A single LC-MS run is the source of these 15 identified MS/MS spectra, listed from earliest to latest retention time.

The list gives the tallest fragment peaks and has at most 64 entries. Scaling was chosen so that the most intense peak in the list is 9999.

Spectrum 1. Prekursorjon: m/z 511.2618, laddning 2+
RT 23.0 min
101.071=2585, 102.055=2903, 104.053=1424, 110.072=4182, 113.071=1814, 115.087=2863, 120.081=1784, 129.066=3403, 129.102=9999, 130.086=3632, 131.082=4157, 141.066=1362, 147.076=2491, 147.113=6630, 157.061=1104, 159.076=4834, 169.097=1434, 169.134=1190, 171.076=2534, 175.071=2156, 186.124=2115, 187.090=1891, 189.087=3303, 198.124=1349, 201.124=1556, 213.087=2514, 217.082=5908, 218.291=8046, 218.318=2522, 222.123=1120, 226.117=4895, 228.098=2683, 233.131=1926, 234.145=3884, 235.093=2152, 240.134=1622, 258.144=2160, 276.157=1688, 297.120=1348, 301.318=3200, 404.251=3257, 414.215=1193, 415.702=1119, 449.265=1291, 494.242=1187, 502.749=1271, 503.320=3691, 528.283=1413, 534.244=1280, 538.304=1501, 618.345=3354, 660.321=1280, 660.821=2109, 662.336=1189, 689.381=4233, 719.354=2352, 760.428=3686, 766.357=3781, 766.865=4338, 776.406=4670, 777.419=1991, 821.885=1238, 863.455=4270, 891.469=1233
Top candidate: ASSSADVGISK (confidence 99%)
Modifications: none
Elemental formula: C41H72N12O18
Calculated mass: 1020.5088 Da
Mass error: +0.3 ppm
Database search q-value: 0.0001
Species: Mus musculus
Assigned peaks: y1-H2O = 129.102 | y1-NH3 = 130.086 | a2 = 131.082 | b2-H2O = 141.066 | y1 = 147.113 | b2 = 159.076 | b3-H2O = 228.098 | y2 = 234.145 | int(GIS-H2O) = 240.134 | int(GIS) = 258.144 | y4 = 404.251 | parent-NH3^2 = 502.749 | y5 = 503.320 | y6 = 618.345 | y7 = 689.381 | y8 = 776.406 | y9 = 863.455

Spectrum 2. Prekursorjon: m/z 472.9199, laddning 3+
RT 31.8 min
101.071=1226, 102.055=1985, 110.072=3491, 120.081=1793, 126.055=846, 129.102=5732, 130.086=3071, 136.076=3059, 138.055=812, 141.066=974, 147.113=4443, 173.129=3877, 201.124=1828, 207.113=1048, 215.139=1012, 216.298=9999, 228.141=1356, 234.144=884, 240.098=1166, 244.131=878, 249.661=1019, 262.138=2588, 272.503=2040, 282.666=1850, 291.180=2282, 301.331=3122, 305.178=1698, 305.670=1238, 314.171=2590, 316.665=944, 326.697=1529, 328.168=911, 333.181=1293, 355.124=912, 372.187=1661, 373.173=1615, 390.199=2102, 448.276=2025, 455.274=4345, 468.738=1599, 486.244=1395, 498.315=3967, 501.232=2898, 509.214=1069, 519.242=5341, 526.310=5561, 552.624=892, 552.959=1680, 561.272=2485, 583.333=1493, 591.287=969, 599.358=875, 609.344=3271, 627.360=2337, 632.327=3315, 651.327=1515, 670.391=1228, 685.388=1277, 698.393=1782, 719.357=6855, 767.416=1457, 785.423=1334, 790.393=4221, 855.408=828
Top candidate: ARLNATASLEQDK (confidence 99%)
Modifications: none
Elemental formula: C58H101N19O22
Calculated mass: 1415.7369 Da
Mass error: +0.7 ppm
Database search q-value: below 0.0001
Species: Mus musculus
Assigned peaks: Q immonium = 101.071 | E immonium = 102.055 | y1-H2O = 129.102 | y1-NH3 = 130.086 | y1 = 147.113 | int(SL-CO) = 173.129 | int(SL) = 201.124 | b2 = 228.141 | y2-H2O = 244.131 | y2 = 262.138 | b6-H2O^2 = 305.178 | b6-NH3^2 = 305.670 | y5^2 = 316.665 | y3-H2O = 372.187 | y3-NH3 = 373.173 | y3 = 390.199 | b4 = 455.274 | a5 = 498.315 | y4-H2O = 501.232 | y4 = 519.242 | b5 = 526.310 | a6 = 599.358 | b6-H2O = 609.344 | b6 = 627.360 | y5 = 632.327 | b7 = 698.393 | y6 = 719.357 | b8-H2O = 767.416 | b8 = 785.423 | y7 = 790.393

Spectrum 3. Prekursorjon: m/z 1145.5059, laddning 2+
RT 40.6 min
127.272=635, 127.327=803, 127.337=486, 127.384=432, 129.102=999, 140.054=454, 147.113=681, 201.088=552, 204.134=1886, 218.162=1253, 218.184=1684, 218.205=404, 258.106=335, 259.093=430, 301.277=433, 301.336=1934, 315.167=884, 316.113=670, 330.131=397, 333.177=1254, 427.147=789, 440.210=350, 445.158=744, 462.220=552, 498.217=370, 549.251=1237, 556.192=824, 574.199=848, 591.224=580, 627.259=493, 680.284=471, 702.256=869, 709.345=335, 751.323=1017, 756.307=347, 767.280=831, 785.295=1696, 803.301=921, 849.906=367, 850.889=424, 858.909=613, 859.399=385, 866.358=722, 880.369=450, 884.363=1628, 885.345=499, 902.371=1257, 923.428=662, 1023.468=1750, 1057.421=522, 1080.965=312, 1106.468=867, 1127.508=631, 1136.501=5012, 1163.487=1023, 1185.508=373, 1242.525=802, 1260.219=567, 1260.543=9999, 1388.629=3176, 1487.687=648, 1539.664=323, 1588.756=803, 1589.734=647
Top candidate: EDAEEQTVKPGPEEAMSEEGK (confidence 99%)
Modifications: none
Elemental formula: C93H148N24O41S
Calculated mass: 2288.9955 Da
Mass error: +0.8 ppm
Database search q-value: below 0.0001
Species: Mus musculus
Assigned peaks: y1-H2O = 129.102 | y1 = 147.113 | int(AE) = 201.088 | y2 = 204.134 | int(EQ) = 258.106 | int(EE) = 259.093 | y3-H2O = 315.167 | b3 = 316.113 | int(AEE) = 330.131 | y3 = 333.177 | b4-H2O = 427.147 | b4 = 445.158 | y4 = 462.220 | y5 = 549.251 | b5-H2O = 556.192 | b5 = 574.199 | y6 = 680.284 | b6 = 702.256 | y7 = 751.323 | b7-H2O = 785.295 | b7 = 803.301 | y16-H2O^2 = 849.906 | y16^2 = 858.909 | y8 = 880.369 | b8-H2O = 884.363 | b8-NH3 = 885.345 | b8 = 902.371 | y17^2 = 923.428 | y19^2 = 1023.468 | y20^2 = 1080.965 | y10 = 1106.468 | b10 = 1127.508 | parent-H2O^2 = 1136.501 | y11 = 1163.487 | y12-H2O = 1242.525 | y12 = 1260.543 | y13 = 1388.629 | y14 = 1487.687 | b14 = 1539.664 | y15 = 1588.756

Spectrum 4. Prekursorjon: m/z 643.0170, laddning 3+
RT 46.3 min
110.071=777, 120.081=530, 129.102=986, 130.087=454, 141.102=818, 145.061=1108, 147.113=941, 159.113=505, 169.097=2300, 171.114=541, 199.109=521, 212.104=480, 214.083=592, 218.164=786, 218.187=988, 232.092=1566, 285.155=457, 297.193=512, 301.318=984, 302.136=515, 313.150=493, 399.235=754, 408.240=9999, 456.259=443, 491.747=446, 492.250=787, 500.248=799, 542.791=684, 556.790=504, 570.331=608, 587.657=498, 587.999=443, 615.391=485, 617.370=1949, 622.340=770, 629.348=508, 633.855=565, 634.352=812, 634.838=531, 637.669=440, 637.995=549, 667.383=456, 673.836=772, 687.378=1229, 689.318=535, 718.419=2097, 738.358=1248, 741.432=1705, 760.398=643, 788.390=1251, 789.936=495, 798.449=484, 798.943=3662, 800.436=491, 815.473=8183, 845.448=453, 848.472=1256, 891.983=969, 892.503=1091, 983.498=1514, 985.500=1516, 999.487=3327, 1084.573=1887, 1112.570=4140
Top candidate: SGSVDSRVPGGLPTSNLRK (confidence 99%)
Modifications: none
Elemental formula: C80H139N27O28
Calculated mass: 1926.0283 Da
Mass error: +0.5 ppm
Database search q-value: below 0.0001
Species: Mus musculus
Assigned peaks: y1-H2O = 129.102 | y1-NH3 = 130.087 | b2 = 145.061 | y1 = 147.113 | int(GL) = 171.114 | int(PT) = 199.109 | int(PGG) = 212.104 | b3-H2O = 214.083 | b3 = 232.092 | int(SVD) = 302.136 | b4-H2O = 313.150 | y7-H2O^2 = 399.235 | y7^2 = 408.240 | b11^2 = 500.248 | b12^2 = 556.790 | y11^2 = 570.331 | y5 = 617.370 | b7 = 689.318 | y6 = 718.419 | y14^2 = 741.432 | a8 = 760.398 | b8 = 788.390 | y15-H2O^2 = 789.936 | y7-NH3 = 798.449 | y15^2 = 798.943 | y7 = 815.473 | y16^2 = 848.472 | y17^2 = 891.983 | b11 = 999.487 | a12 = 1084.573 | b12 = 1112.570

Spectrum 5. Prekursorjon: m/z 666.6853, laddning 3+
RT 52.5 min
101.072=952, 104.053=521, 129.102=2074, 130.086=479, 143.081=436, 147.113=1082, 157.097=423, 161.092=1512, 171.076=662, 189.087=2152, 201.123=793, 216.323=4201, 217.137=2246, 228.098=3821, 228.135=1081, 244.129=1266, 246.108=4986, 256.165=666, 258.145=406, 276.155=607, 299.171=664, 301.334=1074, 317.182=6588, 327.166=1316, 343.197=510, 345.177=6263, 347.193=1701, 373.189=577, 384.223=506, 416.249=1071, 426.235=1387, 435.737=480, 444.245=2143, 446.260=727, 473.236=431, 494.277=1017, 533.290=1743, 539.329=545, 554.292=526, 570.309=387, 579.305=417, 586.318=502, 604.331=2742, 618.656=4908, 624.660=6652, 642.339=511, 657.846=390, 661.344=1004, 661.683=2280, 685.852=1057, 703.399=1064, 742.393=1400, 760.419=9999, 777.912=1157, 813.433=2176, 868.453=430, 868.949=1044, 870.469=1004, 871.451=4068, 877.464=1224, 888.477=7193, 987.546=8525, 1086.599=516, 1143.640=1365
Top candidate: MLQAALSGSHEASGEILRK (confidence 90%)
Modifications: none
Elemental formula: C84H144N26O28S
Calculated mass: 1997.0364 Da
Mass error: -1.2 ppm
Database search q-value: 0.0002
Species: Mus musculus
Assigned peaks: Q immonium = 101.072 | M immonium = 104.053 | y1-H2O = 129.102 | y1-NH3 = 130.086 | y1 = 147.113 | a2 = 217.137 | b3 = 373.189 | y10^2 = 570.309 | y12^2 = 642.339 | y13^2 = 685.852 | y14^2 = 742.393 | y15^2 = 777.912 | y16^2 = 813.433 | y17-H2O^2 = 868.453 | y17-NH3^2 = 868.949 | y17^2 = 877.464
Likely also present: TSGVVQGVASVAEK (2+), giving b2 = 189.087 | b3 = 246.108 | y2 = 276.155 | b4 = 345.177 | y3 = 347.193 | b5 = 444.245 | y4 = 446.260 | y5 = 533.290 | y6 = 604.331 | y7 = 703.399 | y8 = 760.419 | y9 = 888.477 | y10 = 987.546 | y12 = 1143.640

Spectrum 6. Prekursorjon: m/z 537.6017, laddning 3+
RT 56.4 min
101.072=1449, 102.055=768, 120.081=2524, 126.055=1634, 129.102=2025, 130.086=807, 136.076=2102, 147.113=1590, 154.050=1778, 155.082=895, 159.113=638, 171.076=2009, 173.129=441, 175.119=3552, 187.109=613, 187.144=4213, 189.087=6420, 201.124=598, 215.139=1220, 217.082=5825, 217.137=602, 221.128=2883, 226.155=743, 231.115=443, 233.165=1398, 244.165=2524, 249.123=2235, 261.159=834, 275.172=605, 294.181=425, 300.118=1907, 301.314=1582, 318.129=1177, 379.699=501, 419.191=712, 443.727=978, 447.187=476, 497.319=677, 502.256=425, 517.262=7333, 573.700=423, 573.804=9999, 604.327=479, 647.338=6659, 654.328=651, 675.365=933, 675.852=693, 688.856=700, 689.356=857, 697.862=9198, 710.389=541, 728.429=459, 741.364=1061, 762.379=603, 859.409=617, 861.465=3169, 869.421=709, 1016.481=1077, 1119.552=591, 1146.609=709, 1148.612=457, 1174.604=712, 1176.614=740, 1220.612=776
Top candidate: SETFIFQSPRQDR (confidence 99%)
Modifications: none
Elemental formula: C70H107N21O23
Calculated mass: 1609.7849 Da
Mass error: -1.0 ppm
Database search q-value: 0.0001
Species: Mus musculus
Assigned peaks: Q immonium = 101.072 | E immonium = 102.055 | F immonium = 120.081 | y1 = 175.119 | a2 = 189.087 | b2 = 217.082 | int(TF-CO) = 221.128 | int(TF-H2O) = 231.115 | int(FI-CO) = 233.165 | int(TF) = 249.123 | int(FI) = 261.159 | b3-H2O = 300.118 | b3 = 318.129 | y6^2 = 379.699 | y7^2 = 443.727 | b4-H2O = 447.187 | y8^2 = 517.262 | y9^2 = 573.804 | y10^2 = 647.338 | y5-NH3 = 654.328 | y11-H2O^2 = 688.856 | y11-H2O^2 iso1 = 689.356 | y11^2 = 697.862 | y6-NH3 = 741.364 | y12^2 = 762.379 | y7-NH3 = 869.421 | y8-NH3 = 1016.481 | y9 = 1146.609

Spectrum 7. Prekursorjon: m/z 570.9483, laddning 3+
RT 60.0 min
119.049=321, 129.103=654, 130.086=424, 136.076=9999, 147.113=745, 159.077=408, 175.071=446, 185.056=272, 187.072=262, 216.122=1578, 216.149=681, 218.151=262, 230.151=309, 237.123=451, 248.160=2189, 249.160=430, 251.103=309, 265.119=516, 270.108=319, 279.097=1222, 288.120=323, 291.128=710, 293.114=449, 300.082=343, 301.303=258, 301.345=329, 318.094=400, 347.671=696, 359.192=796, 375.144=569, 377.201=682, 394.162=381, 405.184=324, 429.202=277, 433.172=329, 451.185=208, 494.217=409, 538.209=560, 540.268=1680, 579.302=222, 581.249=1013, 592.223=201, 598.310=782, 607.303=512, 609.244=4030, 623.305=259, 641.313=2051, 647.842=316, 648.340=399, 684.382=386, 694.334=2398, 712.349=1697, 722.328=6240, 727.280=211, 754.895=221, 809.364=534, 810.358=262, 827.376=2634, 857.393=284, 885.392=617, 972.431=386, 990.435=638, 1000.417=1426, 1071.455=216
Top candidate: DSDVVPFRETPSYAK (confidence 90%)
Modifications: none
Elemental formula: C76H115N19O26
Calculated mass: 1709.8261 Da
Mass error: -1.7 ppm
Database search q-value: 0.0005
Species: Mus musculus
Assigned peaks: y1-H2O = 129.103 | y1-NH3 = 130.086 | Y immonium = 136.076 | y1 = 147.113 | a2 = 175.071 | b2-H2O = 185.056 | y2 = 218.151 | b3-H2O = 300.082 | b3 = 318.094 | y10^2 = 598.310 | y11^2 = 647.842 | y6-H2O = 648.340 | y13^2 = 754.895
Likely also present: DCRYALYDATYETK (3+), giving y2 = 248.160 | b3 = 375.144 | y3 = 377.201 | b4 = 538.209 | y4 = 540.268 | b5 = 609.244 | y5 = 641.313 | y6 = 712.349 | b6 = 722.328 | y7 = 827.376 | b7 = 885.392 | b8 = 1000.417 | b9 = 1071.455

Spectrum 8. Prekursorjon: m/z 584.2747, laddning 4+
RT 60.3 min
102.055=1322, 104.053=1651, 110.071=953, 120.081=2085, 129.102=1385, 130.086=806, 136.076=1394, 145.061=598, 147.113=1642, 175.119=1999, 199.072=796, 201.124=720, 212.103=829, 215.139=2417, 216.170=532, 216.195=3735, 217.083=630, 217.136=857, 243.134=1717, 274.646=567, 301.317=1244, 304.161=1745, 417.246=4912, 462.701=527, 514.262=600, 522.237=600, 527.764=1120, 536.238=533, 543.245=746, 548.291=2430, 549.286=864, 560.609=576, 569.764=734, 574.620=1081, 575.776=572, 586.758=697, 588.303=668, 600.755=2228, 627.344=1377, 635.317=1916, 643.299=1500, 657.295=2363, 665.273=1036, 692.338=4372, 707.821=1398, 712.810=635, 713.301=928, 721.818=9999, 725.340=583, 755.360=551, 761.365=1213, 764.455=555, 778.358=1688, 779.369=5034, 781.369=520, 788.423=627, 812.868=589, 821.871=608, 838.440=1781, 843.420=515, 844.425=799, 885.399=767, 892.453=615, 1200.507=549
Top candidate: LEDSENHRNAFEISGSMIER (confidence 99%)
Modifications: none
Elemental formula: C96H152N30O36S
Calculated mass: 2333.0706 Da
Mass error: -0.4 ppm
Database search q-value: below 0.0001
Species: Mus musculus
Assigned peaks: E immonium = 102.055 | M immonium = 104.053 | H immonium = 110.071 | F immonium = 120.081 | int(SG) = 145.061 | y1 = 175.119 | int(SE-H2O) = 199.072 | int(IS) = 201.124 | a2 = 215.139 | int(SE) = 217.083 | b2 = 243.134 | y4^2 = 274.646 | y2 = 304.161 | y3 = 417.246 | y4 = 548.291 | y10-H2O^2 = 575.776 | y5 = 635.317 | b11^2 = 657.295 | y6 = 692.338 | b12-H2O^2 = 712.810 | b12-NH3^2 = 713.301 | b12^2 = 721.818 | y7-H2O = 761.365 | b13^2 = 778.358 | y7 = 779.369 | b14-H2O^2 = 812.868 | b14^2 = 821.871 | y8 = 892.453

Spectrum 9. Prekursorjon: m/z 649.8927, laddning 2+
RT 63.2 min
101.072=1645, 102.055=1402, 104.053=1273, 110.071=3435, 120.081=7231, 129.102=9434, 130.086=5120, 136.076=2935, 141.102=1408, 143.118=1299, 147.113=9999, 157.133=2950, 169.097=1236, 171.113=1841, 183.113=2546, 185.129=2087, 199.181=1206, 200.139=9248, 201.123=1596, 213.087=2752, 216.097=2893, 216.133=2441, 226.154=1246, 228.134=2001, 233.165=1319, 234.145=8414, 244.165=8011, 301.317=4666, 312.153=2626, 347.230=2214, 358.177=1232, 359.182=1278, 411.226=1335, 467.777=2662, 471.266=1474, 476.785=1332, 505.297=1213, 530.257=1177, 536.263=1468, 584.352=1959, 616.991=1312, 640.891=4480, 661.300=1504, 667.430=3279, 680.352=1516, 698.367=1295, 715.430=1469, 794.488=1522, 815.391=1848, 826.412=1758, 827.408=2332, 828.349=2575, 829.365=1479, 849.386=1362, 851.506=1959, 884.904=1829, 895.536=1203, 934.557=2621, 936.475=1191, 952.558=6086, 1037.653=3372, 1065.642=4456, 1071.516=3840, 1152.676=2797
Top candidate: SQVRLPLGTLSK (confidence 99%)
Modifications: none
Elemental formula: C57H103N17O17
Calculated mass: 1297.7718 Da
Mass error: -0.7 ppm
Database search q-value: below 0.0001
Species: Mus musculus
Assigned peaks: Q immonium = 101.072 | y1-H2O = 129.102 | y1-NH3 = 130.086 | y1 = 147.113 | b2 = 216.097 | y2-H2O = 216.133 | y2 = 234.145 | y3 = 347.230 | b9-H2O^2 = 467.777 | b4 = 471.266 | b9^2 = 476.785 | y5 = 505.297 | b5 = 584.352 | parent-H2O^2 = 640.891 | y7 = 715.430 | b7 = 794.488 | b8 = 851.506 | b9 = 952.558 | a10 = 1037.653 | b10 = 1065.642 | b11 = 1152.676

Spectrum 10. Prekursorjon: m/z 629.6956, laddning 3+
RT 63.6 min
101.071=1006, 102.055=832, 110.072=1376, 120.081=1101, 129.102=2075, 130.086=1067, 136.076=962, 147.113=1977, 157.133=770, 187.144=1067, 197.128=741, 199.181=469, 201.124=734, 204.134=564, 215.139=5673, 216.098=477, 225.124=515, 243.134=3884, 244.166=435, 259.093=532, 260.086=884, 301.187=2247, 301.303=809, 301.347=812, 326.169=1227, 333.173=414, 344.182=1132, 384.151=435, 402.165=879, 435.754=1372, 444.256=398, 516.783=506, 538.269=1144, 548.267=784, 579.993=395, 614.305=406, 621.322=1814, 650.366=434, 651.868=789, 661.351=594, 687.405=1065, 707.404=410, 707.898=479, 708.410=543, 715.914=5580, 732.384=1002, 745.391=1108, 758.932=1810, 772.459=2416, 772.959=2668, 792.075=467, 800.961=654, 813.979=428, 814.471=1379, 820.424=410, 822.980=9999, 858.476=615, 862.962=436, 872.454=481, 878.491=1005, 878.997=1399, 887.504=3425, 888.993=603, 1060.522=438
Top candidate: LETLGIGQRTPFRTGIK (confidence 90%)
Modifications: none
Elemental formula: C84H143N25O24
Calculated mass: 1886.0738 Da
Mass error: -4.7 ppm
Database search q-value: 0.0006
Species: Mus musculus
Assigned peaks: Q immonium = 101.071 | E immonium = 102.055 | F immonium = 120.081 | y1-H2O = 129.102 | y1-NH3 = 130.086 | y1 = 147.113 | y4-NH3^2 = 201.124 | a2 = 215.139 | b2-H2O = 225.124 | b2 = 243.134 | b3-H2O = 326.169 | b3 = 344.182 | y12^2 = 687.405 | y13-NH3^2 = 707.404 | y13^2 = 715.914 | y14^2 = 772.459 | y14^2 iso1 = 772.959 | y15-H2O^2 = 813.979 | y15-NH3^2 = 814.471 | y15^2 = 822.980 | y16-H2O^2 = 878.491 | y16-NH3^2 = 878.997 | y16^2 = 887.504

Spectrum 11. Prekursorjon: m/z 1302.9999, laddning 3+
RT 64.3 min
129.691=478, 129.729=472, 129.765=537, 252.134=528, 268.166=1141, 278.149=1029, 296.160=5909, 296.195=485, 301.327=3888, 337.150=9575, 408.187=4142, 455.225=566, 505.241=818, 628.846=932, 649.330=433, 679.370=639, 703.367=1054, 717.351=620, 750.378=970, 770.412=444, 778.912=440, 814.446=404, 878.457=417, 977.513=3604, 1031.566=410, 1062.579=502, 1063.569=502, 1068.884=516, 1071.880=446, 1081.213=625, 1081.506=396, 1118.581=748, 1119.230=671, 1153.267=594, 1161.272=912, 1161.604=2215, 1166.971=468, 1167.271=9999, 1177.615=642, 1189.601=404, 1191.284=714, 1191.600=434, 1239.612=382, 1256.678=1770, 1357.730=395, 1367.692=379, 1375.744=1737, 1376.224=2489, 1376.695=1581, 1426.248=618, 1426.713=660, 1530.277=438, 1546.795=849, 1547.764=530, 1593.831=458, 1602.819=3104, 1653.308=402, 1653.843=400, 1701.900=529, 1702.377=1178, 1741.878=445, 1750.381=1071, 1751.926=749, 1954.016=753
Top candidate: (pyro)-QPQAPPTPQQTPATQTQGLPTQAQATPQHQQQHLLK (confidence 90%)
Modifications: cyclisation to pyroglutamate on the N-terminus
Elemental formula: C169H268N52O55
Calculated mass: 3905.9773 Da
Mass error: +0.2 ppm
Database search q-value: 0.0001
Species: Mus musculus
Assigned peaks: int(GLP) = 268.166 | int(PPT-H2O) = 278.149 | int(PPT) = 296.160 | b3 = 337.150 | b4 = 408.187 | int(TPQQ) = 455.225 | b5 = 505.241 | y10^2 = 628.846 | int(PPTPQQ) = 649.330 | y11^2 = 679.370 | y13-NH3^2 = 770.412 | y13^2 = 778.912 | y14^2 = 814.446 | y15^2 = 878.457 | y17^2 = 977.513 | y8 = 1031.566 | y19^2 = 1062.579 | y10 = 1256.678 | y11 = 1357.730 | y25^2 = 1375.744 | y26^2 = 1426.248 | b14 = 1426.713 | y29-H2O^2 = 1593.831 | y29^2 = 1602.819 | y31^2 = 1701.900 | y32-NH3^2 = 1741.878 | y32^2 = 1750.381 | y17 = 1954.016

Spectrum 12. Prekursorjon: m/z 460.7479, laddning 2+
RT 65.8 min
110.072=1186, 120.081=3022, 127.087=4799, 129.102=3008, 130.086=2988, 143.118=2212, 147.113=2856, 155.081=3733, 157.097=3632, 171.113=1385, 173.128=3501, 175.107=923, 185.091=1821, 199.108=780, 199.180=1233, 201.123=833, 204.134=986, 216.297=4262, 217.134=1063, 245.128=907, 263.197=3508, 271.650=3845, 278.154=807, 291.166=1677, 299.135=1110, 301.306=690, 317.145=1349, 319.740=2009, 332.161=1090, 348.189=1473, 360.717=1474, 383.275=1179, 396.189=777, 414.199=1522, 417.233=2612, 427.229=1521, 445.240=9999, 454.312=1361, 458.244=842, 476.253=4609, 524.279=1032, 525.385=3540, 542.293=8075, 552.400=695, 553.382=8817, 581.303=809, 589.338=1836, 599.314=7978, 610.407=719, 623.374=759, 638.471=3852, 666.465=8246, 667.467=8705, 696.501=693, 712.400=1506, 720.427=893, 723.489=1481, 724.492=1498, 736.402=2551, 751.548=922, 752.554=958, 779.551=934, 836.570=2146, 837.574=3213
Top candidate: SPFLPTMK (confidence 99%)
Modifications: none
Elemental formula: C43H69N9O11S
Calculated mass: 919.4837 Da
Mass error: -2.7 ppm
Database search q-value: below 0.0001
Species: Mus musculus
Assigned peaks: F immonium = 120.081 | y1-H2O = 129.102 | y1-NH3 = 130.086 | y1 = 147.113 | a2 = 157.097 | b2 = 185.091 | y2 = 278.154 | b3 = 332.161 | y7^2 = 417.233 | b4-H2O = 427.229 | b4 = 445.240 | y4-H2O = 458.244 | y4 = 476.253 | b5 = 542.293 | y5 = 589.338 | y6 = 736.402
Likely also present: LLRAVILGPPGSGK (3+), giving y2 = 204.134 | y3 = 291.166 | y4 = 348.189 | b3 = 383.275 | b4 = 454.312 | b5 = 553.382 | y7 = 599.314 | b6 = 666.465 | y8 = 712.400 | b7 = 779.551 | b8 = 836.570

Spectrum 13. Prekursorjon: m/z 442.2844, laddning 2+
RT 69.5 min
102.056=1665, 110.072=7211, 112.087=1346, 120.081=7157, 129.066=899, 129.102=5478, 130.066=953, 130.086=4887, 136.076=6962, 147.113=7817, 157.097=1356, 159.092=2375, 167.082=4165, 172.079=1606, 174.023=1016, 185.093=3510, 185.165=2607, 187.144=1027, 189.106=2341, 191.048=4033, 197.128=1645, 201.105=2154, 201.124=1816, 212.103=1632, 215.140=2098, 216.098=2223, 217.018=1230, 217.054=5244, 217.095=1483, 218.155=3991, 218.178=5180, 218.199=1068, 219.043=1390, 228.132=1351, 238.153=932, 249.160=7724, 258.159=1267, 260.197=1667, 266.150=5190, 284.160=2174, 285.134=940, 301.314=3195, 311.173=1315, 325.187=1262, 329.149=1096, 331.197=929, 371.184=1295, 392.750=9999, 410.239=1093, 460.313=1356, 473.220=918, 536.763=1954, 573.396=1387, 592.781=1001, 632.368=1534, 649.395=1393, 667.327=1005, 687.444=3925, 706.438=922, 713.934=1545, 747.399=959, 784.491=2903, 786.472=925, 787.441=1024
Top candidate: VPNLSLIK (confidence 99%)
Modifications: none
Elemental formula: C41H74N10O11
Calculated mass: 882.5539 Da
Mass error: +0.4 ppm
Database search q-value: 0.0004
Species: Mus musculus
Assigned peaks: y1-H2O = 129.102 | y1-NH3 = 130.086 | y1 = 147.113 | b2 = 197.128 | y2 = 260.197 | b3 = 311.173 | int(PNL) = 325.187 | y7^2 = 392.750 | y4 = 460.313 | y5 = 573.396 | y6 = 687.444 | y7 = 784.491

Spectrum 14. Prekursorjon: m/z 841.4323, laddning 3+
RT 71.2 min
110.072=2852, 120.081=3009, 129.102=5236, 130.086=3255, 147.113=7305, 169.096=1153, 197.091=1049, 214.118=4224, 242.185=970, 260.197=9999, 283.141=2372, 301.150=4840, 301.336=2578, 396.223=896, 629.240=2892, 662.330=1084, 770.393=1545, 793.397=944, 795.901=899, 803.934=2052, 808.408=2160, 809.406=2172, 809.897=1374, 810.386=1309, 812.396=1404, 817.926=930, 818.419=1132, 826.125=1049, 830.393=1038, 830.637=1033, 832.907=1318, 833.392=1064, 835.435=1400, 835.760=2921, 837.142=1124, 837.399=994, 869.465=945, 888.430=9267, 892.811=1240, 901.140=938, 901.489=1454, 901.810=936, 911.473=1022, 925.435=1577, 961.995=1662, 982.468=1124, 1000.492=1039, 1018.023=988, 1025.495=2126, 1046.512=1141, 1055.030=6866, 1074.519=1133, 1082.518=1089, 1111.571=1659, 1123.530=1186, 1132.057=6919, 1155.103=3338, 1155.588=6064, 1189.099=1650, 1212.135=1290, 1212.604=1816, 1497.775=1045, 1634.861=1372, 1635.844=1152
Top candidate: VNSLGETAQRLIQSHPESAEDLK (confidence 99%)
Modifications: none
Elemental formula: C106H176N32O39
Calculated mass: 2521.2772 Da
Mass error: -0.9 ppm
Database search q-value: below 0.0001
Species: Mus musculus
Assigned peaks: H immonium = 110.072 | y1-H2O = 129.102 | y1-NH3 = 130.086 | y1 = 147.113 | b2-NH3 = 197.091 | b2 = 214.118 | y2-H2O = 242.185 | y2 = 260.197 | b3-H2O = 283.141 | b3 = 301.150 | b4-H2O = 396.223 | int(PESAED) = 629.240 | y6 = 662.330 | y21^3 = 770.393 | y22^3 = 808.408 | b15-NH3^2 = 809.406 | b15^2 = 817.926 | parent-H2O^3 = 835.435 | parent-NH3^3 = 835.760 | y8 = 888.430 | y16^2 = 911.473 | y17^2 = 961.995 | y18-NH3^2 = 1018.023 | y9 = 1025.495 | y19-NH3^2 = 1046.512 | y19^2 = 1055.030 | b20^2 = 1074.519 | y20^2 = 1111.571 | b21-NH3^2 = 1123.530 | b21^2 = 1132.057 | y21^2 = 1155.103 | b14 = 1497.775 | b15 = 1634.861

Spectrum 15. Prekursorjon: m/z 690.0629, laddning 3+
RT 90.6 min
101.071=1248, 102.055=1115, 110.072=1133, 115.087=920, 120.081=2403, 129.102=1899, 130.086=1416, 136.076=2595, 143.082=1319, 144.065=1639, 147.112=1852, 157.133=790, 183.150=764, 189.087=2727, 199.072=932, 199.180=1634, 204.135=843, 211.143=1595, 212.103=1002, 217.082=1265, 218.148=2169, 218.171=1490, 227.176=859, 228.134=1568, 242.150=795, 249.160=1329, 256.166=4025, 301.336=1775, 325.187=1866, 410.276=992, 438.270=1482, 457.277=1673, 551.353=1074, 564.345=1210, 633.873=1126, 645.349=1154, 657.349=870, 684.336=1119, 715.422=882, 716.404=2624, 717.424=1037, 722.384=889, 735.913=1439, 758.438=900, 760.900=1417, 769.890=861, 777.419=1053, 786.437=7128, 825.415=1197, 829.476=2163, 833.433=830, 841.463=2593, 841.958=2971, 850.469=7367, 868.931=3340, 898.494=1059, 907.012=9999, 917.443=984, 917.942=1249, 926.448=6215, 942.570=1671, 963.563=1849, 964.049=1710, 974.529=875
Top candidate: AAILQTEVDALRLRLEEK (confidence 90%)
Modifications: none
Elemental formula: C90H158N26O29
Calculated mass: 2067.1688 Da
Mass error: -0.9 ppm
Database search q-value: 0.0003
Assigned peaks: Q immonium = 101.071 | E immonium = 102.055 | a2 = 115.087 | y1-H2O = 129.102 | y1-NH3 = 130.086 | b2 = 143.082 | y1 = 147.112 | b3 = 256.166 | y9^2 = 564.345 | y5-NH3 = 657.349 | y12^2 = 735.913 | y13^2 = 786.437 | y14-H2O^2 = 841.463 | y14-NH3^2 = 841.958 | y14^2 = 850.469 | y15-NH3^2 = 898.494 | y15^2 = 907.012 | y16^2 = 963.563

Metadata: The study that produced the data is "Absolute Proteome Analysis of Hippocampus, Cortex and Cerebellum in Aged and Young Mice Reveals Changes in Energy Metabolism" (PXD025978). Organism: Mus musculus. Sample conditions: strain: C57BL/10J; extract: SDS lysate, MED FASP LysC and trypsin digest. Digest: trypsin. Setup: Q Exactive HF, HCD.